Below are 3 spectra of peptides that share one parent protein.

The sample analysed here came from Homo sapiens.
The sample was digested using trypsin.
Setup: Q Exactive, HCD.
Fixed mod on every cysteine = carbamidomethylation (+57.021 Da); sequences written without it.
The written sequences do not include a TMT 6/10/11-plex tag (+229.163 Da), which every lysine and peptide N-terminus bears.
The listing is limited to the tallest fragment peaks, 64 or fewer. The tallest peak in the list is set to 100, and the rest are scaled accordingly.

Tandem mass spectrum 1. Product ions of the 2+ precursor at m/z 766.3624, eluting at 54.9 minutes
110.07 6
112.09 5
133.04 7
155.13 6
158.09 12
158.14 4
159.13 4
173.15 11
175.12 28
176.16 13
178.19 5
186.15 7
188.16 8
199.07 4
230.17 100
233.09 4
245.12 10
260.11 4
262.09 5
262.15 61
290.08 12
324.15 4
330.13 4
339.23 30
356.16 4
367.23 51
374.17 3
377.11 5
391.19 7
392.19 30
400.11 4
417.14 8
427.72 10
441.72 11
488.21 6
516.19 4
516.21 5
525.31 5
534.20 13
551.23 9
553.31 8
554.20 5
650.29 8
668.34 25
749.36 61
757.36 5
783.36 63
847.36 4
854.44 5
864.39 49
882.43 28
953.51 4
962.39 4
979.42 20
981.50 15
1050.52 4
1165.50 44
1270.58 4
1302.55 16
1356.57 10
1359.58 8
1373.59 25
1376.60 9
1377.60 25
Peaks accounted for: {"230.17": "intact tag", "783.36": "b4", "749.36": "y6", "262.15": "y2", "367.23": "b1", "864.39": "y7", "1165.50": "y9", "339.23": "a1", "175.12": "y1", "882.43": "b5", "668.34": "b3", "979.42": "y8", "981.50": "b6", "534.20": "y4-NH3", "290.08": "internal CE", "158.09": "y1-NH3", "441.72": "b5(2+)", "245.12": "y2-NH3", "551.23": "y4", "650.29": "y5", "553.31": "b2", "417.14": "internal WDD", "133.04": "Imm-C(cam)", "391.19": "y3", "110.07": "Imm-H", "488.21": "internal VVCE", "525.31": "a2", "377.11": "internal CES", "854.44": "a5", "262.09": "internal CE-CO", "516.21": "internal WDDV", "757.36": "precursor-H2O(2+)", "112.09": "Imm-R-NH3", "260.11": "internal VC", "330.13": "internal DDV", "847.36": "y7-NH3", "1270.58": "b8", "953.51": "a6", "962.39": "y8-NH3", "374.17": "y3-NH3"}
Assignment: HWDDVVCESR
Match probability: 0.99

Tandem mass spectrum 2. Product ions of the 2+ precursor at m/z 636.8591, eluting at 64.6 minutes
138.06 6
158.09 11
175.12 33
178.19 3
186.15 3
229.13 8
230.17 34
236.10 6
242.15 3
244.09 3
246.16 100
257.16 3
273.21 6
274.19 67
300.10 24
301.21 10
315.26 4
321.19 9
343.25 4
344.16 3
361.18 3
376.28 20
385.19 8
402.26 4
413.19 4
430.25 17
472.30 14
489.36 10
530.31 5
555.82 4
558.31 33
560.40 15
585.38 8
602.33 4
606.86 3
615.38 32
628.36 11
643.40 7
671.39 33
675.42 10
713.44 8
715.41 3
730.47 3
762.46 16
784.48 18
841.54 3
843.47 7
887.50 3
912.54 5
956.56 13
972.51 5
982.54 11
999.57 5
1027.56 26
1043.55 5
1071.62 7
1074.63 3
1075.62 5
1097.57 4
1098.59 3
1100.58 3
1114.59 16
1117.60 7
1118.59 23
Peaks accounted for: {"246.16": "y2", "230.17": "intact tag", "175.12": "y1", "671.39": "b4", "558.31": "b3", "1027.56": "b7", "784.48": "b5", "430.25": "b2", "158.09": "y1-NH3", "301.21": "b1", "229.13": "y2-NH3", "843.47": "y7", "643.40": "a4", "273.21": "a1", "972.51": "y8", "912.54": "b6", "530.31": "a3", "999.57": "a7", "402.26": "a2", "602.33": "y5", "1098.59": "b8", "244.09": "internal QD", "715.41": "y6", "361.18": "y3", "344.16": "y3-NH3", "242.15": "internal QL"}
Assignment: AEQLLQDAR
Match probability: 0.99

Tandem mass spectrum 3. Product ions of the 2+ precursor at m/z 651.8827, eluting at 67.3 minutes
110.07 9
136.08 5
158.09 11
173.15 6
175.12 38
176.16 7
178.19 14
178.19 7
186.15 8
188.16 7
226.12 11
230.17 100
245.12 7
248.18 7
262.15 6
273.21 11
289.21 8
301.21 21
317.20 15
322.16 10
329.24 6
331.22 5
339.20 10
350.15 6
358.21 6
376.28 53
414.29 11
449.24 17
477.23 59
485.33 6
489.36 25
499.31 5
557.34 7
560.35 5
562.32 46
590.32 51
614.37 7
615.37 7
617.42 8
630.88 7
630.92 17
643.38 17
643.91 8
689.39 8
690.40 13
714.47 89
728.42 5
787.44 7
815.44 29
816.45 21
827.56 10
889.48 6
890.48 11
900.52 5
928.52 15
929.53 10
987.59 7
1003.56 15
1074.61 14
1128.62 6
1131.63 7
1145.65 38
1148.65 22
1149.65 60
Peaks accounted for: {"230.17": "intact tag", "175.12": "y1", "301.21": "b1", "273.21": "a1", "414.29": "b2", "158.09": "y1-NH3", "689.39": "y7", "557.34": "y5-H2O", "245.12": "y2-NH3", "614.37": "b4", "262.15": "y2", "485.33": "b3", "889.48": "y9", "358.21": "y3-NH3", "728.42": "b6"}
Assignment: ALAEGGSILSR
Match probability: 0.99

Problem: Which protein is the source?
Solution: Laminin subunit beta-2 (LAMB2, P55268).